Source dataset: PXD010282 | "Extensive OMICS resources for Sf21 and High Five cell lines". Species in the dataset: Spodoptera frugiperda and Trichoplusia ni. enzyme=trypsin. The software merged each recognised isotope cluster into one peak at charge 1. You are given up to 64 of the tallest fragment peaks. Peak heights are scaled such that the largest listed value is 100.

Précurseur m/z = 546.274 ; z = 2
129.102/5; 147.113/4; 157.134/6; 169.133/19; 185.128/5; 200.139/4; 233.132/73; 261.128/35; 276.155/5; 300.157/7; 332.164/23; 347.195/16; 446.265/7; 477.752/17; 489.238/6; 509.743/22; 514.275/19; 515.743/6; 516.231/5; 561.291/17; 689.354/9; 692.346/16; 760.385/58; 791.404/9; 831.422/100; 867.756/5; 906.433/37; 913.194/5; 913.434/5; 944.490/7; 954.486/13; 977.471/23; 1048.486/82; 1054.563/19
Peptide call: M[Oxidation]LAAQDVAEK
Chance of being right: 0.99
Elemental formula: C45H78N12O17S
Calculated monoisotopic mass: 1090.5329 Da
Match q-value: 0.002
Observed mass: 1090.533 Da
Residues whose order the peaks leave open: M1-L2
Ion assignments:
831.422 → y8
233.132 → a2
760.385 → y7
261.128 → b2
332.164 → b3
514.275 → prec-CH4SO^2+
561.291 → y5
347.195 → y3
689.354 → y6
446.265 → y4
300.157 → int. VAE
157.134 → int. LA-CO
185.128 → int. LA
276.155 → y2
129.102 → y1-H2O
147.113 → y1